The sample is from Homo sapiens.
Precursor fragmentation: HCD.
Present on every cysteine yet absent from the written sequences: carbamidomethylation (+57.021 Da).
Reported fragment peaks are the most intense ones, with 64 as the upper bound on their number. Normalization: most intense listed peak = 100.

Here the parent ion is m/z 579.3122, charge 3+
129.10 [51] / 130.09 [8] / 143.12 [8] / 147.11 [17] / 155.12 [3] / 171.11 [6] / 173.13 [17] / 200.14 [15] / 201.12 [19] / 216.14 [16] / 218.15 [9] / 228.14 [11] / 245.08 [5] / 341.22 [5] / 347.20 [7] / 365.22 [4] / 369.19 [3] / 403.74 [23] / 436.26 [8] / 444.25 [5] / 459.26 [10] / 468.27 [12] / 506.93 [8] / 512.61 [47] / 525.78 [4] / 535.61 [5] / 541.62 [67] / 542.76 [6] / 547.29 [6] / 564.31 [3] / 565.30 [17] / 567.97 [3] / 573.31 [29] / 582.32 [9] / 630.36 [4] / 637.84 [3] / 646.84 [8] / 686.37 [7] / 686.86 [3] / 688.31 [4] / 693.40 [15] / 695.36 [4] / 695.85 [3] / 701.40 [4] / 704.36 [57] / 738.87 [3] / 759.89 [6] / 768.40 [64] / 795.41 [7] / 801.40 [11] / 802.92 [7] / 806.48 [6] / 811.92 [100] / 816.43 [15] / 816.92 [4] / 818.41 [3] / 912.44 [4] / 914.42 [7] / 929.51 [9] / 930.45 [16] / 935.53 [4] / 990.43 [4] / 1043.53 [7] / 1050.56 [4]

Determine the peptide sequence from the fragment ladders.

Precursor m/z 579.3122, charge 3+, neutral mass 1734.915 Da.

y series, read from the C-terminus, beginning at water plus a proton (19.018):
y1 147.11: +128.09 = K
y2 218.15: +71.04 = A
y3 365.22: +147.07 = F
y4 436.26: +71.04 = A
y5 565.30: +129.04 = E
y6 693.40: +128.10 = K
y7 806.48: +113.08 = L/I
y8 935.53: +129.05 = E
y9 1050.56: +115.03 = D
Whole peptide (MH+) minus the last y ion: 685.36 = an unread stretch

b series, read from the N-terminus, beginning at a proton (1.007):
b2 201.12: +200.11 = a gap that fits L/I + S, or T + V (order open)
b4 444.25: +243.13 = a gap that fits D + K, or R + S (order open)
b ion 801.40: +357.15 = an unread stretch
b ion 930.45: +129.05 = E
b ion 1043.53: +113.08 = L/I

Across the two ladders, b 444.25 to the complement of y 1050.56: 242.12 = a gap that fits E + L/I, or K + N, or N + Q (order open)

Together the steps give [gap 200.11][gap 243.13][gap 242.12]DELKEAFAK, with each open stretch written as its mass. L is written for L/I.

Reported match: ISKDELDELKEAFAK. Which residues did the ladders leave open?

IS weighs 200.116, for the gap of 200.11.
KD weighs 243.122, for the gap of 243.13.
EL weighs 242.127, for the gap of 242.12.
Peptide mass: 1734.904 Da (calculated).

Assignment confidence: very high, 99%
Fragment matches: y1+ 147.11 | y2+ 218.15 | y3+ 365.22 | y4+ 436.26 | y5+ 565.30 | y6+ 693.40 | y6++ 347.20 | y7+ 806.48 | y7++ 403.74 | y8+ 935.53 | y8++ 468.27 | y9+ 1050.56 | y9++ 525.78 | y10++ 582.32 | y11++ 646.84 | y12++ 704.36 | y13++ 768.40 | y13+++ 512.61 | y14++ 811.92 | y14+++ 541.62 | b2+ 201.12 | b4+ 444.25 | b7+ 801.40 | b8+ 930.45 | b9+ 1043.53 | b13++ 759.89 | b14++ 795.41 | y1-H2O+ 129.10 | y1-NH3+ 130.09 | y2-H2O+ 200.14 | y5-H2O+ 547.29 | y8-H2O++ 459.26 | y11-H2O++ 637.84 | y12-H2O++ 695.36 | y12-NH3++ 695.85 | y14-H2O++ 802.92 | b8-H2O+ 912.44 | a2+ 173.13 | precursor-H2O+++ 573.31 | internal SK 216.14 | internal DE 245.08